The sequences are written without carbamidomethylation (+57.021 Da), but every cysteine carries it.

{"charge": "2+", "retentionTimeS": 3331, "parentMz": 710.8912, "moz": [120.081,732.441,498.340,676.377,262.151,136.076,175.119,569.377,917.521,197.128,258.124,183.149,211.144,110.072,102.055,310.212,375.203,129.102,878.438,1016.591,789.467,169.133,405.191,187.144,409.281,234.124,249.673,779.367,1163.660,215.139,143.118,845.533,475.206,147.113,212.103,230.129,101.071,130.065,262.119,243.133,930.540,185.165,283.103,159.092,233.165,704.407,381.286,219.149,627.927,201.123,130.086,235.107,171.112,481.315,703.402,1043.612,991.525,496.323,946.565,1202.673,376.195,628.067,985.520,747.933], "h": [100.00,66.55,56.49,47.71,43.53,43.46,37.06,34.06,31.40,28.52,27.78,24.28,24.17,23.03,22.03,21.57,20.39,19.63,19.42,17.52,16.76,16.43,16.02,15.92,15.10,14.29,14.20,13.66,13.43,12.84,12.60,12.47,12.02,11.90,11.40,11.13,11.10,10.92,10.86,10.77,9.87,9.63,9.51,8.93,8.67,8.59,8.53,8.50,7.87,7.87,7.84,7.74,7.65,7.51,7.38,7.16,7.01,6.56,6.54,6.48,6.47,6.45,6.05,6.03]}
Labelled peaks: 101.071: immonium Q; 120.081: immonium F; 159.092: immonium W; 175.119: y1; 230.129: a2; 258.124: b2; 375.203: internal FVQ; 405.191: b3; 676.377: y6; 789.467: y7; 917.521: y8; 1016.591: y9; 1163.660: y10
Top hit: WAFVQLPFSAVR
Assignment confidence: 99%
Modifications: none; Molecular formula: C70H101N17O15; Theoretical neutral mass: 1419.7663 Da; Share of listed intensity explained: 31%; Bond coverage: 6 of 11; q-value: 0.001; Measured neutral mass: 1419.768 Da

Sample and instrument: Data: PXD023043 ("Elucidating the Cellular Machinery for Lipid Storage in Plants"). This one is from Nicotiana benthamiana. Recorded for this sample: material: leaf GFP affinity capture eluate; extract: GFP-Trap pull-down, in-gel trypsin digest. The digestion used trypsin. Spectrometer: Q Exactive.